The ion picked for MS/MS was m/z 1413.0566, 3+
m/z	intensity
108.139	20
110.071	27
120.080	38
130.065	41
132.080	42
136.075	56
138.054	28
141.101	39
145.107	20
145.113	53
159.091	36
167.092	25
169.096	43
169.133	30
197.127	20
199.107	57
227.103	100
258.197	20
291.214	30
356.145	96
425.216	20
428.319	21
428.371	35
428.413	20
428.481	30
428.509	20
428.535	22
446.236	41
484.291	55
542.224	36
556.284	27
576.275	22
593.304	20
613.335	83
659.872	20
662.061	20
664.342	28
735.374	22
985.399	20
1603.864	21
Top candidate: (itraq4)-LPEEWSQWLGGSSWPGYVRPLPPAAIESPAVAAPAYSR, tentative, 60%
Peak identities: y3+ at 425.216 | y5+ at 593.304 | y6+ at 664.342 | y7+ at 735.374 | b1+ at 258.197 | b3+ at 484.291 | b4+ at 613.335 | y5-NH3+ at 576.275 | PEE internal at 356.145 | PEEW internal at 542.224 | immonium Y at 136.075 | immonium W at 159.091

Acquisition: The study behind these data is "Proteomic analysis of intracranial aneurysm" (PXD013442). Species: Homo sapiens. Recorded for this sample: material: brain vessel tissue; groups in itraq mix: control and three intracranial aneurysm subgroups (pooled). The digest was prepared with trypsin. The instrument in this experiment was LTQ Orbitrap; ions were fragmented by HCD.